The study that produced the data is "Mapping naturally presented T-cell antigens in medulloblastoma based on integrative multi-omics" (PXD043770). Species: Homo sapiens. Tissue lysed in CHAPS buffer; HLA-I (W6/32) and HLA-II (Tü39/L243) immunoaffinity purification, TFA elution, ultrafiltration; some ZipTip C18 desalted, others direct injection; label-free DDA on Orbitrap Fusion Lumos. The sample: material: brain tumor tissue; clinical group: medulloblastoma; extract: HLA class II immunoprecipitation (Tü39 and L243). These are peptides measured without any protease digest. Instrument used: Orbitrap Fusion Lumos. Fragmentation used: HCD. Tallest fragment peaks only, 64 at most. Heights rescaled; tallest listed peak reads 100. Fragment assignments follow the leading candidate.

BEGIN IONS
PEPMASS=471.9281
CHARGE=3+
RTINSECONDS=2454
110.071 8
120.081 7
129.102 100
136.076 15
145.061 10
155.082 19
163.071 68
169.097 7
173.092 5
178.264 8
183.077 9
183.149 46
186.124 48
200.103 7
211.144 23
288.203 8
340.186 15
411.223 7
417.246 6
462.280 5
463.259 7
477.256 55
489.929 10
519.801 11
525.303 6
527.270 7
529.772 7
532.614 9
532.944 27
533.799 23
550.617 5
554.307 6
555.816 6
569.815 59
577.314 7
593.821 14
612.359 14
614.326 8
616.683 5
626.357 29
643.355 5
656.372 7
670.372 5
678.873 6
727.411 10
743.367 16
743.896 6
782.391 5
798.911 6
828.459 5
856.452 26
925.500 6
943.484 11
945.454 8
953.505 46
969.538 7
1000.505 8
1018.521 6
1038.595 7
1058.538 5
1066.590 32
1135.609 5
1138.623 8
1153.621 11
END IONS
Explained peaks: 163.071 -> y2 +SG, 1018.521 -> y10, 678.873 -> y13++ +KPI, 186.124 -> b2 +GK, 525.303 -> b5 +PIE, 1138.623 -> b11, 569.815 -> b11++, 626.357 -> b12++ +L, 145.061 -> y2-H2O, 1000.505 -> y10-H2O, 169.097 -> b2-NH3, 340.186 -> PIE internal, 411.223 -> PIEA internal
Matches:
1. GKPIEASIRGELSG - 0.90
Modifications: none; Chemical formula: C60H104N18O21; Theoretical neutral mass: 1412.7623 Da; Error: +0.1 ppm; Intensity explained: 28%; Protein: Annexin A6 (ANXA6, P08133); Observed mass: 1412.762 Da; Order not fixed by the main ion series: P3-I4, A6-E11, S13-G14